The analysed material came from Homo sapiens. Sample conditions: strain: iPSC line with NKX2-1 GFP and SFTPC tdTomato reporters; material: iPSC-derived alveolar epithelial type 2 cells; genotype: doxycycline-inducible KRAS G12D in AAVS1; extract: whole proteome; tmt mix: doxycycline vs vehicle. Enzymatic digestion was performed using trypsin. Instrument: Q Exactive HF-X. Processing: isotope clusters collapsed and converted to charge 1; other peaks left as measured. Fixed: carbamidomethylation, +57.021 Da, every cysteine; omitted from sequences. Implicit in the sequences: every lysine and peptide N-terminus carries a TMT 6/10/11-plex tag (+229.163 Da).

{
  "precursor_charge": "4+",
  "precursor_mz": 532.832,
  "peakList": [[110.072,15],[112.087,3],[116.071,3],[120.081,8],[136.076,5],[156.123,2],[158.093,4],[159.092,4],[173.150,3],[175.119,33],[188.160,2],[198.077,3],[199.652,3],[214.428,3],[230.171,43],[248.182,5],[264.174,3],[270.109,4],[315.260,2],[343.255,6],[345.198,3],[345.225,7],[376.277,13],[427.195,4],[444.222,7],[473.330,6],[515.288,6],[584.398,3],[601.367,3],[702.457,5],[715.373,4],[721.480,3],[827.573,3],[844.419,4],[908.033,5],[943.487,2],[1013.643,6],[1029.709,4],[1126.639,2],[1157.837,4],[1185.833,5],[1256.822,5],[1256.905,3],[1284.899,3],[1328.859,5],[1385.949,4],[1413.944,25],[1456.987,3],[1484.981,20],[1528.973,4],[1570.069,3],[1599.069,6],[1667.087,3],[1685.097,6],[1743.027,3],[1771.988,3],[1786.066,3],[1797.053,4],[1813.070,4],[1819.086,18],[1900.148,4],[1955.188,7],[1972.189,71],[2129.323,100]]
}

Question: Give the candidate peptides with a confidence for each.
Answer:
- LKQKVEALSPGDR: 99%

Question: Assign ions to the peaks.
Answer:
* 175.119 = y1+
* 444.222 = y4+
* 715.373 = y7+
* 844.419 = y8+
* 943.487 = y9+
* 1786.066 = y12+
* 343.255 = b1+
* 1185.833 = b4+
* 1284.899 = b5+
* 1413.944 = b6+
* 1484.981 = b7+
* 1685.097 = b9+
* 158.093 = y1-NH3+
* 427.195 = y4-NH3+
* 1667.087 = b9-H2O+
* 315.260 = a1+
* 1157.837 = a4+
* 1256.905 = a5+
* 1385.949 = a6+
* 1456.987 = a7+
* 270.109 = PGD internal
* 112.087 = R-NH3 immonium
* 230.171 = whole tag

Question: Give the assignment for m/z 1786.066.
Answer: m/z 1786.066 is labelled y12+, which refers to the last 12 residues (KQKVEALSPGDR), charge 1+.

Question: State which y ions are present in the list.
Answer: y1, y4, y7, y8, y9 and y12.

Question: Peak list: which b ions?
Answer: b1, b4, b5, b6, b7 and b9.

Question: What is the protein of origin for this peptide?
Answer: Presequence protease, mitochondrial (PITRM1, Q5JRX3), residues 522 to 534.